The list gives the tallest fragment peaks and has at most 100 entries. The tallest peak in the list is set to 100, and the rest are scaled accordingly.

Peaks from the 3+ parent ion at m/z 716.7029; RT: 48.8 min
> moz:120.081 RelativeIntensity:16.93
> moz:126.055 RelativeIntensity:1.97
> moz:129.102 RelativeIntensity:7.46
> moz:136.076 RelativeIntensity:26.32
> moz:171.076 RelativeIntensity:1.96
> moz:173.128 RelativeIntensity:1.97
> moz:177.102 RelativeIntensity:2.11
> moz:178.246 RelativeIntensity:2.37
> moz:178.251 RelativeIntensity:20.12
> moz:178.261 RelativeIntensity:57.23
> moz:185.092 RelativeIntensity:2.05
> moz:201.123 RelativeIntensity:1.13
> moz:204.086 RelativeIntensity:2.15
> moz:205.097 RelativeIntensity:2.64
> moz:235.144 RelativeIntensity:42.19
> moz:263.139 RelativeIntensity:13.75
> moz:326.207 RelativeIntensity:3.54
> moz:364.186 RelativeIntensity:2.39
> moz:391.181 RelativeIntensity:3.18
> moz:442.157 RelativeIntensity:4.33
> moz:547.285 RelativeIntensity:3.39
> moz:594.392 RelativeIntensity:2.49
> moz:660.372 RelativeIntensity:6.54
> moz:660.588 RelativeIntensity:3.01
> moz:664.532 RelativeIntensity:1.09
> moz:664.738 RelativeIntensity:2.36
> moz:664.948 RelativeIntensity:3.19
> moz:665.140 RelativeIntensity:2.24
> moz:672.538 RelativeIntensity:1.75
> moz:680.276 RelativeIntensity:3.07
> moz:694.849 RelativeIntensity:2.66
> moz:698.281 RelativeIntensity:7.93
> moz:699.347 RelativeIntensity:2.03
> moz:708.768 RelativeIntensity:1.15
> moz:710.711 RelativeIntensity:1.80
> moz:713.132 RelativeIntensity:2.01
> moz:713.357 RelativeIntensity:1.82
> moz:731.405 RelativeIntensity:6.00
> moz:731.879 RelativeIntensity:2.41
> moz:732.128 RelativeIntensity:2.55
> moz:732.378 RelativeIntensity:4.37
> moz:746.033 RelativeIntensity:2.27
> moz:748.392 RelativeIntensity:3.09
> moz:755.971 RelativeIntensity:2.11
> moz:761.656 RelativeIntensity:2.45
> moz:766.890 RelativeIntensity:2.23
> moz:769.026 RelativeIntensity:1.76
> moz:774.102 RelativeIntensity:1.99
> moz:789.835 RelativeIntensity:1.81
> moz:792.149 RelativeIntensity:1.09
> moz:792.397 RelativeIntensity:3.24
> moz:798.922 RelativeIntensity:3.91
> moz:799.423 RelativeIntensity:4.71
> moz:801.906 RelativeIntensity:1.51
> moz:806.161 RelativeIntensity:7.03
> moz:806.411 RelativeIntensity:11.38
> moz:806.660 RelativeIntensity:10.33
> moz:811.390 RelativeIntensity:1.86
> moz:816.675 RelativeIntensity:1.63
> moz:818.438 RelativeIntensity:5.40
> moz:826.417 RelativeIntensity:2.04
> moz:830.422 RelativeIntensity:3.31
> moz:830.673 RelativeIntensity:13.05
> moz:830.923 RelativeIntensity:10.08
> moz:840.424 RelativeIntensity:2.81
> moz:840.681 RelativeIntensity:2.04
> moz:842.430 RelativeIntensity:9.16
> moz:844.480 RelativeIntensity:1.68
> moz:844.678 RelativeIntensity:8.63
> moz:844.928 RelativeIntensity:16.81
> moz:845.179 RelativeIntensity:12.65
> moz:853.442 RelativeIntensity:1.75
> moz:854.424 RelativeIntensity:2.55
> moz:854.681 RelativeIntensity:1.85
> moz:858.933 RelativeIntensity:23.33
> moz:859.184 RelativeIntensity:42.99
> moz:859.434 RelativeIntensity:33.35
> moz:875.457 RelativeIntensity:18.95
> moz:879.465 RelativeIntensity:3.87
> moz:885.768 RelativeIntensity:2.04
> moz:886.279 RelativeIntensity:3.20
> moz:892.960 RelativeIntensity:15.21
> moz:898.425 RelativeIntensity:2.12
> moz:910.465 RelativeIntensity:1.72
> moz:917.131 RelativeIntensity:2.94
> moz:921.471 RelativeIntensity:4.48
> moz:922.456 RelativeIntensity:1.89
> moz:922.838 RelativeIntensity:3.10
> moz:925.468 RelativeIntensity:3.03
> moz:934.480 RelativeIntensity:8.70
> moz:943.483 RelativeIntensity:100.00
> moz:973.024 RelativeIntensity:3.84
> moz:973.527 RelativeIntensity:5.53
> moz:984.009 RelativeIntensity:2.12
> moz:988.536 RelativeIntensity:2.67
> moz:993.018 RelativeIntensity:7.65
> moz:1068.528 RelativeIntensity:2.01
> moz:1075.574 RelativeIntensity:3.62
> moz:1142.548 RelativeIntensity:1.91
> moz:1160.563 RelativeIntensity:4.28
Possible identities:
1. YVTTSTRTYSLGSALRPSTS | 0.99
Modified residues: none | Chemical formula: C92H150N26O33 | Calculated monoisotopic mass: 2147.0859 Da | Mass error: +0.5 ppm | Intensity explained: 42% | Protein match: Vimentin (VIM, P08670) | Observed mass: 2147.087 Da | Order not shown by the fragments: R7-T8, P17-S20
Assignments: Imm-Y at 136.076, int. VT-CO at 173.128, int. PS at 185.092, int. VT at 201.123, a2 at 235.144, b2 at 263.139, b3 at 364.186, y4 at 391.181, y5 at 547.285, y6 at 660.372, y7 at 731.405, y14 2+ at 748.392, b7-NH3 at 792.397, y15 2+ at 798.922, y15 2+ isotope at 799.423, y8 at 818.438, y16 2+ at 842.430, y9 at 875.457, b16 2+ at 879.465, y17 2+ at 892.960, b8 at 910.465, y18-H2O 2+ at 934.480, y18 2+ at 943.483, y19-H2O 2+ at 984.009, y10 at 988.536, y19 2+ at 993.018, y11 at 1075.574, b10-H2O at 1142.548, b10 at 1160.563

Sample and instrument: The sample is from Homo sapiens. Conditions of this sample: material: brain tumor tissue; clinical group: medulloblastoma; extract: HLA class II immunoprecipitation (Tü39 and L243). Digestion: none; peptides measured without protease treatment. Instrument = Orbitrap Fusion Lumos; fragmentation = HCD.